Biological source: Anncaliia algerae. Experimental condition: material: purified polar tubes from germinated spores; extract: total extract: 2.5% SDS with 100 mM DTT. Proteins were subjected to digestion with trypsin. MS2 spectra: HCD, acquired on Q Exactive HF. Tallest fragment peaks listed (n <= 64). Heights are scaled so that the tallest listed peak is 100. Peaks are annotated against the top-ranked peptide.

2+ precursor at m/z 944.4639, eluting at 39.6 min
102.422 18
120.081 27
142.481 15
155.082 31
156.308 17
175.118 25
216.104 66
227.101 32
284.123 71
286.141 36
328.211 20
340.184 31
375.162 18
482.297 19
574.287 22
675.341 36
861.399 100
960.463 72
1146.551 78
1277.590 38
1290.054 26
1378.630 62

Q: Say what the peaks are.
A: 175.118 is y1, 675.341 is y6, 861.399 is y8, 960.463 is y9, 1146.551 is y10, 1277.590 is y11, 1378.630 is y12, 155.082 is b2, 284.123 is b3, 227.101 is PE internal, 286.141 is VGE internal, 340.184 is PEL internal

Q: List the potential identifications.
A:
- GPELLTMWVGESEANVR (confidence 0.99)

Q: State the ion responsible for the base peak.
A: At m/z 861.399 the ion is y8, which denotes the last 8 residues (GESEANVR), charge 1+.